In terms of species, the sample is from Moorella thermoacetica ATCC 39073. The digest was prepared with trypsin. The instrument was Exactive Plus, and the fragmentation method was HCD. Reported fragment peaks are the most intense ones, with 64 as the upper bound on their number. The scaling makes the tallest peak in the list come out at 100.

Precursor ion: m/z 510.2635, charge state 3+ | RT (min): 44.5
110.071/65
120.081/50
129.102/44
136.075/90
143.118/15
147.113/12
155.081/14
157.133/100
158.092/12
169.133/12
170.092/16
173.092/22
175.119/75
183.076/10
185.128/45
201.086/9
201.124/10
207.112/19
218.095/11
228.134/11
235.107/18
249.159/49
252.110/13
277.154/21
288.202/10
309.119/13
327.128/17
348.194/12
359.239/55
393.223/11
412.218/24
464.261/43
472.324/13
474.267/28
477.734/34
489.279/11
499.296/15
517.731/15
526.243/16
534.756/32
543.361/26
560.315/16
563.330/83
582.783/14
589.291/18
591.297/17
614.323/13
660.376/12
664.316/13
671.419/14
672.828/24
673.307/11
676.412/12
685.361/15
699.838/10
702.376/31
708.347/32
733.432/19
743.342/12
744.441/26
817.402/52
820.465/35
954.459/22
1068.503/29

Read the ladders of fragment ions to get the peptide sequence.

A neutral mass of 1527.769 Da follows from the precursor at m/z 510.2635 with charge 3+.

y series from the C-terminal end, starting value H2O + H+ (19.018):
y1 175.119: +156.101 = R
y2 288.202: +113.083 = L/I
y3 359.239: +71.037 = A
y4 474.267: +115.028 = D
y5 589.291: +115.024 = D
y6 702.376: +113.085 = L/I
y7 817.402: +115.026 = D
y8 954.459: +137.057 = H
y9 1068.503: +114.044 = N
From the last y ion up to MH+: 460.27 = an unassigned stretch

From the N-terminus, the b series, with one proton (1.007) as its origin:
b2 185.128: +184.121 = a gap that may be A + L/I (this step gives no order)
b3 348.194: +163.066 = Y

The complement of y 1068.503 lies 113.09 from b 348.194: L/I

From these steps alone: (184.121 Da)YLNHDLDDALR. Mass does not tell L from I, so L stands for either.

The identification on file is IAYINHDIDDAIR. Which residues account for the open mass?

IA accounts for the 184.121 gap (calc. 184.121).
Total: 1527.768 Da calculated, 1527.769 Da from the precursor.

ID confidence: near certain, 99%
Peak labels: 110.071: immonium H, 136.075: immonium Y, 157.133: a2, 158.092: y1-NH3, 175.119: y1, 185.128: b2, 207.112: AY-CO internal, 228.134: IN internal, 235.107: AY internal, 249.159: YI-CO internal, 252.110: NH internal, 277.154: YI internal, 288.202: y2, 348.194: b3, 359.239: y3, 474.267: y4, 477.734: y8++, 526.243: y9-NH3++, 534.756: y9++, 582.783: y10-NH3++, 589.291: y5, 591.297: y10++, 664.316: y11-NH3++, 672.828: y11++, 699.838: y12-NH3++, 702.376: y6, 708.347: y12++, 817.402: y7, 954.459: y8, 1068.503: y9